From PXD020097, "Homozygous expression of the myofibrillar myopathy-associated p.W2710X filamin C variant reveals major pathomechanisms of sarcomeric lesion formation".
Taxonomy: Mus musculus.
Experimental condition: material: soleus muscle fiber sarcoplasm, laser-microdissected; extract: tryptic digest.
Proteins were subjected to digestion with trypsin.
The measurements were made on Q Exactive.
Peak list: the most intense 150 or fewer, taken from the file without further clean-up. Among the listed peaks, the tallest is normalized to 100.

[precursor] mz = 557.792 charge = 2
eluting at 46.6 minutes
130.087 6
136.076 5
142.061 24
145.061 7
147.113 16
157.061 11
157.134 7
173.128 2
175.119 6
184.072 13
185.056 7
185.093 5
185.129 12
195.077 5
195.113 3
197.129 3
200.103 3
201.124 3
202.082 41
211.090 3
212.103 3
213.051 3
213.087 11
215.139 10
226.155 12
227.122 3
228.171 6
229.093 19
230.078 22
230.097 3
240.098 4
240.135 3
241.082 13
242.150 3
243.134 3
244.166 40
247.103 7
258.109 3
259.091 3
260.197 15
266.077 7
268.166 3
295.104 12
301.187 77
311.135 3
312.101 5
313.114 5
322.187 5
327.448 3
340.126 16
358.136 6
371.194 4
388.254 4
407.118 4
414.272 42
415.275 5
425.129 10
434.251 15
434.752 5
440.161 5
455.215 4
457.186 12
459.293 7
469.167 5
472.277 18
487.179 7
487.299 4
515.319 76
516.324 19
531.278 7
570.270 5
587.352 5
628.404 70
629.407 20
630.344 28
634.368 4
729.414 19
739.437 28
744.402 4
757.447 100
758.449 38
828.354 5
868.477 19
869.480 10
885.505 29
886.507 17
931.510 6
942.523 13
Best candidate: (cam)-DGQELTLGPK
How sure: 65%
Other contenders: D(cam)GQELTLGPK, 20%
Protein: Titin (Ttn, A2ASS6)
Location: 5503-5512
Organism: Mus musculus
What each peak is (top candidate): 757.447 [y7+] | 301.187 [y3+] | 515.319 [y5+] | 628.404 [y6+] | 414.272 [y4+] | 202.082 [a2+] | 244.166 [y2+] | 758.449 [y7+ isotope] | 885.505 [y8+] | 739.437 [y7-H2O+] | 230.078 [b2+] | 629.407 [y6+ isotope] | 516.324 [y5+ isotope] | 868.477 [y8-NH3+] | 886.507 [y8+ isotope] | 147.113 [y1+] | 340.126 [b3-H2O+] | 434.251 [y8-H2O++] | 942.523 [y9+] | 226.155 [y2-H2O+] | 215.139 [internal LT] | 869.480 [y8-NH3+ isotope] | 487.179 [b4+] | 145.061 [a1+] | 130.087 [y1-NH3+] | 358.136 [b3+] | 415.275 [y4+ isotope] | 469.167 [b4-H2O+] | 434.752 [y8-H2O++ isotope] | 240.098 [internal QE-H2O] | 371.194 [internal QEL] | 268.166 [internal LGP] | 258.109 [internal QE] | 243.134 [internal EL] | 197.129 [internal LT-H2O]